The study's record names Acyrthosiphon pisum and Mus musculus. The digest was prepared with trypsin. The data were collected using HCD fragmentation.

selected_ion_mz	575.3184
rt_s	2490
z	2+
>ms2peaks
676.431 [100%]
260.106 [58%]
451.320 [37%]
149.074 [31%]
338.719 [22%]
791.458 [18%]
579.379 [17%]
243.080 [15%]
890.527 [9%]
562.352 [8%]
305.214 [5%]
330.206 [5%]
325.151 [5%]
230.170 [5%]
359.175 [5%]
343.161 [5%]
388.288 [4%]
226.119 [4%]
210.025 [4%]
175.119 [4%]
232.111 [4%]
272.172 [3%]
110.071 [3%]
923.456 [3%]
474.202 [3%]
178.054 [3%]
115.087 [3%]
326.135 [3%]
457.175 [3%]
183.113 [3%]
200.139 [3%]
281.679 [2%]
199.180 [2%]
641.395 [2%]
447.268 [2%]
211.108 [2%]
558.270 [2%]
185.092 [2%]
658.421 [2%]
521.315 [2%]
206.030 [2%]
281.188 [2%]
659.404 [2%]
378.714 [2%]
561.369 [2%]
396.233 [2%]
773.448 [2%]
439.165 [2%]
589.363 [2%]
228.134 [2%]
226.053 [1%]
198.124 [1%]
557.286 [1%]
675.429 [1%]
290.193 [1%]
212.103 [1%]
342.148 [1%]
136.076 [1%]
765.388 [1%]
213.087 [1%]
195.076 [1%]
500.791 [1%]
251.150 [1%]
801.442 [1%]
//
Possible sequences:
  MQVDPQK(+304.21): 0.99
Formula: C43[13C]7H85N11[15N]2O15S; Calculated mass: 1148.6184 Da; Precursor mass error: +3.3 ppm; Share of listed intensity explained: 69%; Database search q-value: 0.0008; Source protein: Solute carrier family 25 member 3 (Slc25a3, Q8VEM8); Protein's organism: Mus musculus
Identified fragments:
m/z 451.320: y1
m/z 579.379: y2
m/z 676.431: y3
m/z 791.458: y4
m/z 396.233: y4^2
m/z 890.527: y5
m/z 260.106: b2
m/z 359.175: b3
m/z 474.202: b4
m/z 561.369: y2-H2O
m/z 562.352: y2-NH3
m/z 658.421: y3-H2O
m/z 659.404: y3-NH3
m/z 773.448: y4-H2O
m/z 500.791: y6-H2O^2
m/z 243.080: b2-NH3
m/z 342.148: b3-NH3
m/z 457.175: b4-NH3
m/z 232.111: a2
m/z 185.092: internal DP-CO
m/z 198.124: internal PQ-CO
m/z 200.139: internal QV-CO
m/z 213.087: internal DP
m/z 226.119: internal PQ
m/z 228.134: internal QV
m/z 343.161: internal QVD
m/z 305.214: cleaved tag